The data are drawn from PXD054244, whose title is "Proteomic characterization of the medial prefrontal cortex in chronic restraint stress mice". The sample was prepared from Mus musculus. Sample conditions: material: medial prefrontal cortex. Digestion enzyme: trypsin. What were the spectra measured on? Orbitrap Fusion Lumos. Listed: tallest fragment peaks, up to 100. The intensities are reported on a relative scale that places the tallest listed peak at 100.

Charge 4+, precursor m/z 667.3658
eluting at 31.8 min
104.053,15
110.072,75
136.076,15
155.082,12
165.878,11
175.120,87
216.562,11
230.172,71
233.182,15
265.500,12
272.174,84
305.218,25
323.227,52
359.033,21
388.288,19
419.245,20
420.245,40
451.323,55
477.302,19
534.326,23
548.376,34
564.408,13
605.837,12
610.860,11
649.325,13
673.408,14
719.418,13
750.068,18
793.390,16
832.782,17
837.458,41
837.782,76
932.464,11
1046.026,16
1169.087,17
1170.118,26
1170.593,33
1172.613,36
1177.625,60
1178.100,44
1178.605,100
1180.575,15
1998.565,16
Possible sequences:
1. [+304.2071]-DK[+304.2071]SQMEEEK[+304.2071]TEMIR: confident, 99%
Theoretical neutral mass: 2665.4237 Da; Precursor mass error: +3.9 ppm; Matched intensity: 18%; Cleavages seen: 7 of 13; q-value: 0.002; Measured neutral mass: 2665.434 Da; Order taken from the database: K2-Q4, M5-E7, T10-E11, M12-I13
Peak labels: 104.053 (imm. M), 175.120 (y1+), 419.245 (y3+), 420.245 (b1+), 534.326 (b4++), 605.837 (y7++), 649.325 (y5+), 750.068 (b11+++), 793.390 (b8++)